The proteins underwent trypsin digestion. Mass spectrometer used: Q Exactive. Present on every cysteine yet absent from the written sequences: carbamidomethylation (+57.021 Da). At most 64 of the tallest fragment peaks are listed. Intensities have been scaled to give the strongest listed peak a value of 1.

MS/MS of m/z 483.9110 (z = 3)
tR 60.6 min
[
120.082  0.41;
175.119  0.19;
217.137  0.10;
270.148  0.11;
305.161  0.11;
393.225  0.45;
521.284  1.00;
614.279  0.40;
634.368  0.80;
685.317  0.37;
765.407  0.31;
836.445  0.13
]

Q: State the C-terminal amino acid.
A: R = arginine.

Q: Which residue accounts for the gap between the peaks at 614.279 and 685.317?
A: The spacing of 71.038 matches alanine (A), whose residue mass is 71.037.

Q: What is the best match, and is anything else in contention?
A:
1. PATSGAEAMLQAFR, 99%

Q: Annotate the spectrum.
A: 175.119 y1; 393.225 y3; 521.284 y4; 634.368 y5; 765.407 y6; 836.445 y7; 270.148 b3; 614.279 b7; 685.317 b8; 305.161 y2-17; 120.082 imm(F)

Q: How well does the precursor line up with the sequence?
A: Theoretical m/z = 483.9100, thus error = +2.0 ppm.

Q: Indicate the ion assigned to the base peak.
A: That peak, m/z 521.284, is y4: the last 4 residues (QAFR), charge 1+.

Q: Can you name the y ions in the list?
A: y1, y3, y4, y5, y6 and y7.

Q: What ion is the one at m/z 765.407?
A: m/z 765.407 is labelled y6, which refers to the last 6 residues (MLQAFR), charge 1+.